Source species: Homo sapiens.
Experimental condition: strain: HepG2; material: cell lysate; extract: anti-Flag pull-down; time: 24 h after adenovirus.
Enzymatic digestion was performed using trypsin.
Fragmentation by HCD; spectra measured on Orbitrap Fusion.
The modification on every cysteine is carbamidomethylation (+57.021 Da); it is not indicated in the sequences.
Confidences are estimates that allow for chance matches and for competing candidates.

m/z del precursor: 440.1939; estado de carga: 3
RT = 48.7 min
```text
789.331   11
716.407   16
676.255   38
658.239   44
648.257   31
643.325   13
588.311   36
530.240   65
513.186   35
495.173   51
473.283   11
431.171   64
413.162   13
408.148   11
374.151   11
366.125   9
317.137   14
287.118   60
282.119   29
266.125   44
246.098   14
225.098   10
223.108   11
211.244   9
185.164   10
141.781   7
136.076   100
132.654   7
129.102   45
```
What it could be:
* HQCSYLVGSHM - 99%
Calculated mass: 1317.5594 Da
Backbone bonds with an ion: 7 of 10
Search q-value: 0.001
Protein: Sestrin-2 (SESN2, P58004)
Position in protein: 123-133
Species: Homo sapiens
Residues the ladder does not order: H1-Q2, C3-S4, H10-M11
Annotation:
mz,ion
136.08,immonium Y
530.24,y5
431.17,y4
287.12,y2
495.17,b4-H2O
266.13,b2
658.24,b5-H2O
676.26,b5
513.19,b4
648.26,a5
282.12,int GSH
643.33,y6
413.16,y4-H2O
789.33,b6
374.15,y3
408.15,b3-H2O
225.10,int SH